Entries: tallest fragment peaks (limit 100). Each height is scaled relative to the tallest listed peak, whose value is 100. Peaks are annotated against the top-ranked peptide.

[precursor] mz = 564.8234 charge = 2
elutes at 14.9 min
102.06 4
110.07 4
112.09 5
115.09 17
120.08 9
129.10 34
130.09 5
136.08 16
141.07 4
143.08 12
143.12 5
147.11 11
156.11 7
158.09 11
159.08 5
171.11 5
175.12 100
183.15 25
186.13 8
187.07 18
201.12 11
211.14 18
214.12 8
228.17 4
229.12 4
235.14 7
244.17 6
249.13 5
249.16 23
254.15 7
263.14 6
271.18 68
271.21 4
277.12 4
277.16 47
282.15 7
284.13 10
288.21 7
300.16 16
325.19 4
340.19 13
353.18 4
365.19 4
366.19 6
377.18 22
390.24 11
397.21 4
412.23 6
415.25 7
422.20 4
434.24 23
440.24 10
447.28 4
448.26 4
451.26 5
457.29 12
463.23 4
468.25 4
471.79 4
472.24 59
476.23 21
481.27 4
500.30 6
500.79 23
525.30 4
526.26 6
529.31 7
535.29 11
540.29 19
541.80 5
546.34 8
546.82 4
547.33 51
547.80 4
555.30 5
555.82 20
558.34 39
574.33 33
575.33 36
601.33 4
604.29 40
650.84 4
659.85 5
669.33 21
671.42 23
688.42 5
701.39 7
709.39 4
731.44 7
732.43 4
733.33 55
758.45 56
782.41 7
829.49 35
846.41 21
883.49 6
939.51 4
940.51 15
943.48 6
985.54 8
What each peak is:
| m/z | ion |
|---|---|
| 147.11 | y1 +K |
| 244.17 | y2 +P |
| 457.29 | y4 +GR |
| 558.34 | y5 +T |
| 671.42 | y6 +I |
| 758.45 | y7 +S |
| 829.49 | y8 +A |
| 415.25 | y8++ |
| 471.79 | y9++ +L |
| 500.30 | y10++ +G |
| 187.07 | b2 +EG |
| 300.16 | b3 +L |
| 129.10 | y1-H2O |
| 130.09 | y1-NH3 |
| 282.15 | b3-H2O |
| 353.18 | b4-H2O |
| 434.24 | b9-H2O++ |
| 102.06 | a1 |
| 159.08 | a2 |
| 555.82 | precursor-H2O++ |
| 412.23 | internal TGRP |
| 112.09 | imm(R-NH3) |
Candidates:
#1 EGLASITGRPK (99%)
Mods: none
Monoisotopic mass: 1127.6299 Da
Explained intensity: 24%
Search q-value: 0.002
Protein: Type 2 DNA topoisomerase 6 subunit B (top6B, Q6LYK2)
Residues: 642-652
Order taken from the database: G8-R9

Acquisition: Species in the dataset: Nitratidesulfovibrio vulgaris str. Hildenborough and Methanococcus maripaludis S2. Experimental condition: treatment: monoculture; material: whole cells; medium: CCMA medium, anaerobic, 37 °C; time: stationary phase. Digestion: trypsin. Instrument used: Orbitrap Exploris 480. Fragmentation used: HCD.